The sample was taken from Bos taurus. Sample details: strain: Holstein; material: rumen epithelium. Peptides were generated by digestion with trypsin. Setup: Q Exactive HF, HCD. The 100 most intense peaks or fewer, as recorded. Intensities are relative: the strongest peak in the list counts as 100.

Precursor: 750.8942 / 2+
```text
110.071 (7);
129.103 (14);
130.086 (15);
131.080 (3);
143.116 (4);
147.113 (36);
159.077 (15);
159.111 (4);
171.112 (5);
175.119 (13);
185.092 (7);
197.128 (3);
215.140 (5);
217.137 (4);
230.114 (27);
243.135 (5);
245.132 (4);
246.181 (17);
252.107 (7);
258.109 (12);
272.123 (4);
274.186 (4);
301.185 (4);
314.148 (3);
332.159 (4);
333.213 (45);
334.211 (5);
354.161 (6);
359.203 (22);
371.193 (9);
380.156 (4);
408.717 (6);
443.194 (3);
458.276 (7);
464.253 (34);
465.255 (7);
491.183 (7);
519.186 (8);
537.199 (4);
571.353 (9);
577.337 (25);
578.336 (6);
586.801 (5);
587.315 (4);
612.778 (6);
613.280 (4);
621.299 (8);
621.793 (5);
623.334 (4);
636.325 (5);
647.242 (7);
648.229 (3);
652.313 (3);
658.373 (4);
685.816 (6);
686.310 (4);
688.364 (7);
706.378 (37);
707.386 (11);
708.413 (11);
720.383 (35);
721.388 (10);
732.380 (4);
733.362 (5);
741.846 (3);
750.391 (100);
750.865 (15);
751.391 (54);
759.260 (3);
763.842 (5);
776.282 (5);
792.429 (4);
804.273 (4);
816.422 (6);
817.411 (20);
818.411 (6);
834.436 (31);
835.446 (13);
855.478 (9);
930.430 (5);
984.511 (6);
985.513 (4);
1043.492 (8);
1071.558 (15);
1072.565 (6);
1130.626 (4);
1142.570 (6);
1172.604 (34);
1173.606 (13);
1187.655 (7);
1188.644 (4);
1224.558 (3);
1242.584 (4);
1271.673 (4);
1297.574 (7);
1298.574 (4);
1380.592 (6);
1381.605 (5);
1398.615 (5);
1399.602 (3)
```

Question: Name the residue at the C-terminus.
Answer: R (arginine).

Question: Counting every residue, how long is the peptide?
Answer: Peptide length = 14 residues.

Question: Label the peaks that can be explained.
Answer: 175.119 = y1+; 359.203 = y3+; 458.276 = y4+; 571.353 = y5+; 708.413 = y6+; 855.478 = y7+; 984.511 = y8+; 1071.558 = y9+; 1172.604 = y10+; 586.801 = y10++; 1271.673 = y11+; 159.077 = b2+; 230.114 = b3+; 930.430 = b9+; 1142.570 = b11+; 131.080 = a2+; 110.071 = H immonium; 985.513 = y8+ 13C; 1072.565 = y9+ 13C; 1173.606 = y10+ 13C

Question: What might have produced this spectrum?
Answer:
- SAAVTSEFHLVPSR | confident, 99%

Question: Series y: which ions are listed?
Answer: y1, y3, y4, y5, y6, y7, y8, y9, y10 and y11.

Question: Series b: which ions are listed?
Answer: b2, b3, b9 and b11.

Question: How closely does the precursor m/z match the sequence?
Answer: Theory gives m/z 750.8939; the error is then +0.4 ppm.